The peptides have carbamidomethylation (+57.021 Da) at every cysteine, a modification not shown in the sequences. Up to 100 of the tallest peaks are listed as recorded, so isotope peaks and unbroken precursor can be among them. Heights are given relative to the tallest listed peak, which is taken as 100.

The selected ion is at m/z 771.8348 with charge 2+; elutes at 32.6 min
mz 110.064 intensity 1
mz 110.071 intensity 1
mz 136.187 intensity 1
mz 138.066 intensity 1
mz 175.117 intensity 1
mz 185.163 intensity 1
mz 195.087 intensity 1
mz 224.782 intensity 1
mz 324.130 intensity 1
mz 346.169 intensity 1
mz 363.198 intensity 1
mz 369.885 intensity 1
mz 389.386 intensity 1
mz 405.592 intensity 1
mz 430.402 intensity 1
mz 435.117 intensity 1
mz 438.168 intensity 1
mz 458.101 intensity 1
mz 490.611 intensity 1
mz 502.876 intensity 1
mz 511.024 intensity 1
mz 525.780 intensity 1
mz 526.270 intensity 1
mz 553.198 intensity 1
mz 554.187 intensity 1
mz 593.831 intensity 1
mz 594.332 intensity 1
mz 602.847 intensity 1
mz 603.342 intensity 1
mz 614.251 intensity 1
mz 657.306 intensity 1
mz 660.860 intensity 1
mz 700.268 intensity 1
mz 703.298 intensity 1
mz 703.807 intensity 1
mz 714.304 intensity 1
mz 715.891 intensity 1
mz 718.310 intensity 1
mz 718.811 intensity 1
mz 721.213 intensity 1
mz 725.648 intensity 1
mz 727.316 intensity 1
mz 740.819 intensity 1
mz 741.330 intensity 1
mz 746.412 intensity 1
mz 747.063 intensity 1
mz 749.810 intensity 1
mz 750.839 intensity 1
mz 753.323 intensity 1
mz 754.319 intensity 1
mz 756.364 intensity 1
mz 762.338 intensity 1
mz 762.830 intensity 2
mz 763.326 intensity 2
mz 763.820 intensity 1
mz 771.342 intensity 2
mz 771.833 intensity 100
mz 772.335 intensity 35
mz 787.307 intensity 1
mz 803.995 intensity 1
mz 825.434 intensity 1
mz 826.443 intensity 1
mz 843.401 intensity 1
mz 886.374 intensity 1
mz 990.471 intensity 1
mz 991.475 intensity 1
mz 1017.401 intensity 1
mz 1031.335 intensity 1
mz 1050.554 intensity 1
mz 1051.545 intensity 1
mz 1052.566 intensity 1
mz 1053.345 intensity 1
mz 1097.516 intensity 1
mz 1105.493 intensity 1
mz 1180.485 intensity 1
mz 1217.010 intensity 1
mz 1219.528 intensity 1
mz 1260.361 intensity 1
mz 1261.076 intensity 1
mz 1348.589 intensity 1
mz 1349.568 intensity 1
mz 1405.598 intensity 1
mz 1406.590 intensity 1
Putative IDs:
* HGENDFSVMYSTR 0.99
Mods: none
Explained intensity: 95%
Residues whose order the peaks leave open: S11-T12
Fragment assignments: 110.071 = imm(H); 175.117 = y(1); 195.087 = b(2); 324.130 = b(3); 346.169 = y(3)-NH3; 363.198 = y(3); 438.168 = b(4); 526.270 = y(4); 553.198 = b(5); 657.306 = y(5); 700.268 = b(6); 703.298 = y(12)²⁺; 756.364 = y(6); 762.830 = p-H2O²⁺; 763.326 = p-H2O²⁺ isotope; 771.833 = p²⁺; 772.335 = p²⁺ isotope; 787.307 = b(7); 843.401 = y(7); 886.374 = b(8); 990.471 = y(8); 991.475 = y(8) isotope; 1017.401 = b(9); 1105.493 = y(9); 1180.485 = b(10); 1219.528 = y(10); 1348.589 = y(11); 1405.598 = y(12); 1406.590 = y(12) isotope

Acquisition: Sample conditions: run type: standard. Fragmented by HCD. Material: synthetic peptides.